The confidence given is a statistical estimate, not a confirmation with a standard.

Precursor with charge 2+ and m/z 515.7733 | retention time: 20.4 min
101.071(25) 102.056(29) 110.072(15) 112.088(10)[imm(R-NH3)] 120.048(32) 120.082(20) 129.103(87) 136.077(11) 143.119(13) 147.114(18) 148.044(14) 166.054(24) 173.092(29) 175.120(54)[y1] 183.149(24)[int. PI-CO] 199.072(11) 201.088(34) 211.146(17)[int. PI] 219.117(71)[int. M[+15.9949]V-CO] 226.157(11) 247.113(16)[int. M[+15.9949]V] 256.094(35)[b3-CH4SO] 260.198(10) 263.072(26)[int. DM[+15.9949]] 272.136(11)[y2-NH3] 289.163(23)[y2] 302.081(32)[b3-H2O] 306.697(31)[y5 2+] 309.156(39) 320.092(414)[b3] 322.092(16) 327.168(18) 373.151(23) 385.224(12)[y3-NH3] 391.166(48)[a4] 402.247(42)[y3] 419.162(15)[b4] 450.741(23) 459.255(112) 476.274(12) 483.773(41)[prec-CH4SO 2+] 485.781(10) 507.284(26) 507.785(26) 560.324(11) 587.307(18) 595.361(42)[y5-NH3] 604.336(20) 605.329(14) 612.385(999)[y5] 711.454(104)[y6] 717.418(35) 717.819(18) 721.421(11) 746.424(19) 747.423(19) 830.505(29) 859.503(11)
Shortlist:
- GDM[+15.9949]VPILNR 99%
Chemical formula: C43H75N13O14S; Calculated monoisotopic mass: 1029.5277 Da; Precursor mass error: +4.2 ppm; Matched intensity: 70%; Backbone bonds with an ion: 5 of 8; Protein: Acetyl-CoA synthase (SAMN02745219_00984, A0A1M6DNG1); Precursor neutral mass: 1029.532 Da; Cleavage: one end was not made by the enzyme

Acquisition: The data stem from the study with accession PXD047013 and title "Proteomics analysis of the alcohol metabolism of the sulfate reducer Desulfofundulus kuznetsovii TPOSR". This sample is of Desulfofundulus sp. TPOSR origin. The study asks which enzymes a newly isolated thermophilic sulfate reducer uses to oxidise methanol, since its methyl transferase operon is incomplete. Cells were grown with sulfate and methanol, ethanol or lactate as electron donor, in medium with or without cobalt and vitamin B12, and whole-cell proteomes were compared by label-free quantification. Recorded for this sample: strain: TPOSR (DSM 110707); genome: GCF_011393055.1; material: cells; treatment: methanol (20 mM) as electron donor; time: mid-exponential phase. Proteolytic enzyme: trypsin. For these measurements the instrument was Orbitrap Exploris 480 and fragmentation was done by HCD.